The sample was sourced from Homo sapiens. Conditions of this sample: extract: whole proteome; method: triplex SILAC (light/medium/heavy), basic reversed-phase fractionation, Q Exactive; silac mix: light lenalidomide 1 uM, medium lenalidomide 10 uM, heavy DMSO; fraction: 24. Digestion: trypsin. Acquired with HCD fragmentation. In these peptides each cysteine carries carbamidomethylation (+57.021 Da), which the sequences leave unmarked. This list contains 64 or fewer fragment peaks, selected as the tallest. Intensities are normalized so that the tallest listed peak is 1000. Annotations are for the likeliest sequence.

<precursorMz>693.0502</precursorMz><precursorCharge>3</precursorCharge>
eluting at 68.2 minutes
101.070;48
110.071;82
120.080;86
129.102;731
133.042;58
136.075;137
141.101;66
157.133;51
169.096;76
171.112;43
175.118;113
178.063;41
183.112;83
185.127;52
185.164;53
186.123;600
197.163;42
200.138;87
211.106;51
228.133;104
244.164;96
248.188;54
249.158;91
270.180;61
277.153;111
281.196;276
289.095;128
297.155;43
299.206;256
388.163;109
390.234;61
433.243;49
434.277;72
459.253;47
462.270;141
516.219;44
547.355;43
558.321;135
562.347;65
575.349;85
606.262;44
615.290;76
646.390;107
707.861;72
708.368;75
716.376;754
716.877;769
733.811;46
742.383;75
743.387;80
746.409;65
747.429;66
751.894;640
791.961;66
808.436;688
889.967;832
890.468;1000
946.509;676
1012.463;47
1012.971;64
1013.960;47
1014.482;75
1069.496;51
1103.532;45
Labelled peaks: y15++ isotope 890.47; y15++ 889.97; y12++ isotope 716.88; y12++ 716.38; y14++ 808.44; y16++ 946.51; b14++ 751.89; b2 186.12; b3-H2O 281.20; b3 299.21; b4 462.27; imm Y 136.08; b5-NH3 558.32; y1 175.12; internal LY 277.15; b6 646.39; internal NL 228.13; internal LY-CO 249.16; internal NL-CO 200.14; imm F 120.08; b5 575.35; b14-NH3++ 743.39; b2-NH3 169.10; y12-NH3++ isotope 708.37; y12-NH3++ 707.86; b3-H2O++ 141.10; internal LYL 390.23; imm C(cam) 133.04; internal LA 185.13; internal LA-CO 157.13; y9-NH3 1103.53; a5 547.36
Putative peptide: GKLYLAPLTTCGNLPFRR
Confidence: 90%
Mods: only the fixed ones
Formula: C94H153N27O24S
Error: -0.7 ppm
Share of listed intensity explained: 76%
Bond coverage: 7 of 17
Protein: tRNA-dihydrouridine(47) synthase [NAD(P)(+)]-like (DUS3L, Q96G46)
Organism: Homo sapiens
Neutral mass: 2076.129 Da
Order not fixed by the main ion series: G1-K2, P7-L14, P15-R17